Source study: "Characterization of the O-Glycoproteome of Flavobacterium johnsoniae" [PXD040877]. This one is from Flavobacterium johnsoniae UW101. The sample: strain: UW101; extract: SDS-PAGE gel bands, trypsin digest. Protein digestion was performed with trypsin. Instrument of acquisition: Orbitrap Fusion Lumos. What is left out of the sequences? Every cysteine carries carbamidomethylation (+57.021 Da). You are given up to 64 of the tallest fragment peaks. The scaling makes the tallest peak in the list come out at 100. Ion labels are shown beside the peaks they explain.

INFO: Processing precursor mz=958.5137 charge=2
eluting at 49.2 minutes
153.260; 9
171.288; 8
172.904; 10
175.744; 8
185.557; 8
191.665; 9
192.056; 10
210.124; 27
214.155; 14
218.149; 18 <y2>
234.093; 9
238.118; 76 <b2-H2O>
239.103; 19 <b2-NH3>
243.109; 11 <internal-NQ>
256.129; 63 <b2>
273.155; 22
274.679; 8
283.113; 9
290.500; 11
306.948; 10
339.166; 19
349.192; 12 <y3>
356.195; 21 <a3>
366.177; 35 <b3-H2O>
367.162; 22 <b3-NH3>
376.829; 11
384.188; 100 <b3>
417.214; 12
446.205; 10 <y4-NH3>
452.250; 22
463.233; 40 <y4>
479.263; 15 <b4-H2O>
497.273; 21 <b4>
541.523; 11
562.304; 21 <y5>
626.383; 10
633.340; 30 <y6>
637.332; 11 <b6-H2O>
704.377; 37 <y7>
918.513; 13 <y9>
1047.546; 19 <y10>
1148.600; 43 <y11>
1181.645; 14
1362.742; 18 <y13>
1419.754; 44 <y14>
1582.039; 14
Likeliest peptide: [Acetyl]-VNQIGTLTETIAAVNMAK
Confidence in the match: 35%
Measured neutral mass: 1915.013 Da